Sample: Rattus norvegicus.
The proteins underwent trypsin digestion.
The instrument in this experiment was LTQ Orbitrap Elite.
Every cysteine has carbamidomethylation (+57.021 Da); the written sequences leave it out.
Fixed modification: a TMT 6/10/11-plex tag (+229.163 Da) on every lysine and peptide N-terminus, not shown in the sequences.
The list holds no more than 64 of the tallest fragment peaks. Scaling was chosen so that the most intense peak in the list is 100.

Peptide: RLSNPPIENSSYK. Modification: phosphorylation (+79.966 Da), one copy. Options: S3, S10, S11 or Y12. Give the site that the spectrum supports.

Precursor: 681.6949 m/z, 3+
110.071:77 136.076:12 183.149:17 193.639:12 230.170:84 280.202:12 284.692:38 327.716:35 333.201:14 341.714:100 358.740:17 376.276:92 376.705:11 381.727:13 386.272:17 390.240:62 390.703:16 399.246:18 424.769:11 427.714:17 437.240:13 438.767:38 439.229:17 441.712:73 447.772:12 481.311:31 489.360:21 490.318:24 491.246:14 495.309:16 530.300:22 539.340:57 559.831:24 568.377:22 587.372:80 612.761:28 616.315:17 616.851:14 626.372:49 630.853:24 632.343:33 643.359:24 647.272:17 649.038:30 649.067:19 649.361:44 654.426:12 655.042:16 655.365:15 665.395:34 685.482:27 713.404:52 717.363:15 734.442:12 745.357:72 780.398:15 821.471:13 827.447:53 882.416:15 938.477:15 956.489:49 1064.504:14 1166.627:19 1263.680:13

With the modification on S3 there is a fit to y4 at 713.404, y5 at 827.447 and y6 at 956.489; with it on S10 there is not. The signal assigned to y3 at 626.372, y4 at 713.404 and y5 at 827.447 is compatible with S3 and not with S11. y2 at 539.340, y4 at 713.404 and y5 at 827.447 will fit S3 but will not fit Y12. site: S3 | peptide: RLS(ph)NPPIENSSYK.

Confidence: firm, 99%
Fragment assignments: b4-H3PO4++ = 341.714, y1 = 376.276, cleaved tag = 230.170, b5-H3PO4++ = 390.240, y2 = 539.340, y5 = 827.447, y4 = 713.404, y3 = 626.372, y6 = 956.489, b3-H3PO4++ = 284.692, b6-H3PO4++ = 438.767, y9++ = 632.343, parent-H3PO4+++ = 649.038, b8-H3PO4++ = 559.831, b3-H3PO4 = 568.377, y8 = 1166.627, b5++ = 439.229, b1 = 386.272, b7-H3PO4++ = 495.309, b4++ = 390.703, b4 = 780.398, y6-H2O = 938.477, b9-H3PO4++ = 616.851, y9 = 1263.680, PPIE internal = 437.240, imm. Y = 136.076, b1++ = 193.639